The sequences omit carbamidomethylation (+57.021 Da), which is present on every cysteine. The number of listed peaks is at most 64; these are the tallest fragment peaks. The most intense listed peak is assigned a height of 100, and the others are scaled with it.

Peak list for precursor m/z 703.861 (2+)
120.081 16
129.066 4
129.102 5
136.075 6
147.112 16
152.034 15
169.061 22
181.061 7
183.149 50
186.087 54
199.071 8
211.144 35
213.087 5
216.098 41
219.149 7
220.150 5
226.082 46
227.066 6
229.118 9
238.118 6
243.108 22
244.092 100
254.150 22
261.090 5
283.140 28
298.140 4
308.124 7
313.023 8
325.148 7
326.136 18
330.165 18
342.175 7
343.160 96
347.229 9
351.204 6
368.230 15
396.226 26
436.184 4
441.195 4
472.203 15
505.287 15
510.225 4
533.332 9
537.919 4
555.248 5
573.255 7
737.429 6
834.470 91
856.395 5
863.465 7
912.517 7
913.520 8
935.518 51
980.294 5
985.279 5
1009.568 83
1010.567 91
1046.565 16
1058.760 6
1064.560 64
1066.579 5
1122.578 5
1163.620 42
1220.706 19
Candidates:
- N(+0.98)QVETPGFSVSIK, 0.75
- NQ(+0.98)VETPGFSVSIK, 0.20
Protein: tRNA-dihydrouridine(20a/20b) synthase [NAD(P)+]-like (DUS4L, O95620) | Position in protein: 146-158 | Species: Homo sapiens | Neutral mass: 1405.707 Da
Assigned peaks for the leading candidate: immonium F at 120.081; y1-18 at 129.102; y1 at 147.112; a2 at 216.098; b2-18 at 226.082; b2-17 at 227.066; int. VE at 229.118; b2 at 244.092; b3-18 at 325.148; b3-17 at 326.136; int. VET at 330.165; b3 at 343.160; y3 at 347.229; b4 at 472.203; y5 at 533.332; b5 at 573.255; y8 at 834.470; y9 at 935.518; y10 at 1064.560; y11 at 1163.620

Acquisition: Source organism: Homo sapiens. The enzyme used for digestion was trypsin. Method used for fragmentation: HCD.